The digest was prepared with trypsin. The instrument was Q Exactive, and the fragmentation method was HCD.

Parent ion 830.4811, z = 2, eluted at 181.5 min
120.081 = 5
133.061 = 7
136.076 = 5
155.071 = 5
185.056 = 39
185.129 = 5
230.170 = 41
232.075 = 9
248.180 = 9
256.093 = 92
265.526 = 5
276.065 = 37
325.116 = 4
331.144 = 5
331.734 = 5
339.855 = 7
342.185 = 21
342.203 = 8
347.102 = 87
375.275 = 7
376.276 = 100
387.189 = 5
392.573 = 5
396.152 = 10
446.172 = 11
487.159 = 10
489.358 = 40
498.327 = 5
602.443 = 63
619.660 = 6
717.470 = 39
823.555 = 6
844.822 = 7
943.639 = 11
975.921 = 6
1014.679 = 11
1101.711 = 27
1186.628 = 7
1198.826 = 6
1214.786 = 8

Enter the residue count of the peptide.
Peptide length = 13 residues.

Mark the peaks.
y1 (376.28), b3 (347.10), y3 (602.44), cleaved tag (230.17), y2 (489.36), y4 (717.47), b2 (276.07), y8 (1101.71), y7 (1014.68), y6 (943.64), b4 (446.17), internal-C[Carbamidomethyl]A (232.08), y9 (1214.79), internal-IID (342.20), internal-C[Carbamidomethyl]AV (331.14), internal-AI (185.13)

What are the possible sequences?
DC[Carbamidomethyl]AVLSAIIDLIK[TMT6plex]
How sure: very strong
Runners-up: none in contention

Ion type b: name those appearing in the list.
b2, b3 and b4.

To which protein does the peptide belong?
ATP-dependent DNA/RNA helicase DHX36 (DHX36, Q9H2U1), residues 976 to 988.

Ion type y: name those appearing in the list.
y1, y2, y3, y4, y6, y7, y8 and y9.

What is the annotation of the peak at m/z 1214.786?
The ion at m/z 1214.786 is y9, corresponding to the last 9 residues (LSAIIDLIK), charge 1+.